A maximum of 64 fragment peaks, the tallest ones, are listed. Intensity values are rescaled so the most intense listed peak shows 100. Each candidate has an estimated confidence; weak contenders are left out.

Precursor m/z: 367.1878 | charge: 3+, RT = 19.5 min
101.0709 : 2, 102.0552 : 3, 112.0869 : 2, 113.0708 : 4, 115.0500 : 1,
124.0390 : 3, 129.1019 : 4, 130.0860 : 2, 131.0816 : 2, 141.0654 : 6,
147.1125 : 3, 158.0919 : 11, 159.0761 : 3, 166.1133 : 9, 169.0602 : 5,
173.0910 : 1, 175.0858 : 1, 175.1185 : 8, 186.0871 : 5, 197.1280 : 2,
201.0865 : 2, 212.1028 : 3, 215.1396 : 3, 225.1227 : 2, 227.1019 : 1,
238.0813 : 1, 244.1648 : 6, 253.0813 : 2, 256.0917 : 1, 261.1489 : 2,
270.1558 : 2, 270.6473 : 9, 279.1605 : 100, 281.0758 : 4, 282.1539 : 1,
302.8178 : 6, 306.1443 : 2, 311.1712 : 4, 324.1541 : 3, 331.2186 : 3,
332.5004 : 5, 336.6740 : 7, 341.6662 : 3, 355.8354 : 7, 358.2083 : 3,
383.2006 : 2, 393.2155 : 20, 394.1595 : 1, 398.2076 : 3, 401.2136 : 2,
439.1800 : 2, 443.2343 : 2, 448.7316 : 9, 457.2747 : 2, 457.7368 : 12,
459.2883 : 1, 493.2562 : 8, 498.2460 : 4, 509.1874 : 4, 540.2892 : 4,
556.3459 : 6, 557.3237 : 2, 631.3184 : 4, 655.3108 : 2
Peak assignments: {"102.06": "imm E", "112.09": "imm R-NH3", "158.09": "a2+", "166.11": "y2++", "169.06": "b2-NH3+", "173.09": "internal-AE-CO", "175.12": "y1+", "186.09": "b2+", "201.09": "internal-AE", "227.10": "internal-PE", "270.16": "y4-H2O++", "270.65": "y4-NH3++", "279.16": "y4++", "331.22": "y2+", "336.67": "y5++", "383.20": "internal-PER", "393.22": "y6++", "443.23": "y3-NH3+", "448.73": "y7-H2O++", "457.74": "y7++", "493.26": "y8++", "540.29": "y4-NH3+", "655.31": "y5-NH3+"}
Candidates:
- NAELDPERR (0.99)
Elemental formula: C44H74N16O17; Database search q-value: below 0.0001; Protein: Chlorophyll a-b binding protein, chloroplastic (AXG93_2284s1010, A0A176VRB8); Protein positions: 225-233; Species: Marchantia polymorpha; Stretches of unproven order: P6-E7

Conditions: This one is from Marchantia polymorpha. Recorded for this sample: run type: fraction series; material: thallus with rhizoids; pooled conditions: Tak-1, Tak-2, Mpfer-1, Mpmri-1; extract: strong cation exchange fractionation; fraction: SCX fraction 8. Protease: trypsin. MS/MS on Q Exactive Plus, fragmentation by HCD.